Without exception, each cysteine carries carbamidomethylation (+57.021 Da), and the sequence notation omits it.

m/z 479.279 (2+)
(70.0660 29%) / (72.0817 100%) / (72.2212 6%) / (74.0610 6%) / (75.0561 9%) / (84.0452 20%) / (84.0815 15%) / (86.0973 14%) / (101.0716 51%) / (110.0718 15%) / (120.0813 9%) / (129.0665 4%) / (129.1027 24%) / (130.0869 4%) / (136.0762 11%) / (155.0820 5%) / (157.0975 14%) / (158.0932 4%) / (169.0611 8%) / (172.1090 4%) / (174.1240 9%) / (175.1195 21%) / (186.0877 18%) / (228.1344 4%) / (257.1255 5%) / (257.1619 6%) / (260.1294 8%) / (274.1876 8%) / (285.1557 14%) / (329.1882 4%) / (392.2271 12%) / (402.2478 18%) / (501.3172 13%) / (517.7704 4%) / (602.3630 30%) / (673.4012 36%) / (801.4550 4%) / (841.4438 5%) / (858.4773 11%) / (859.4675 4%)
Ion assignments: 175.1195 (y1 +R); 274.1876 (y2 +V); 402.2478 (y3 +Q); 501.3172 (y4 +V); 602.3630 (y5 +T); 673.4012 (y6 +A); 801.4550 (y7 +Q); 858.4773 (y8 +G); 157.0975 (b2 +VG); 285.1557 (b3 +Q); 158.0932 (y1-NH3); 392.2271 (y7-H2O^2); 129.1027 (a2); 257.1619 (a3); 186.0877 (internal-GQ); 228.1344 (internal-VQ); 257.1255 (internal-GQA); 72.0817 (immonium V); 74.0610 (immonium T); 84.0452 (immonium Q-NH3); 101.0716 (immonium Q)
Interpretation: VGQATVQVR
Est. probability: 99%
Modifications: none
Calculated monoisotopic mass: 956.5403 Da
Explained intensity: 71%
Bonds covered: 8 of 8
Source protein: Putative TonB-dependent siderophore receptor (NITMOv2_3447, A0A0K2GG49)
Location: 53-61
Organism: Nitrospira moscoviensis
Residues the ladder does not order: none

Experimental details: The sample material stems from Nitrospira moscoviensis. Conditions of this sample: strain: M-1; genome: NZ_CP011801.1; material: cells; medium: NOB mineral salts medium with nitrite; setting: membrane bioreactor, steady state; extract: membrane protein fraction (DDM solubilised). The proteins were cleaved with trypsin. For these measurements the instrument was Q Exactive.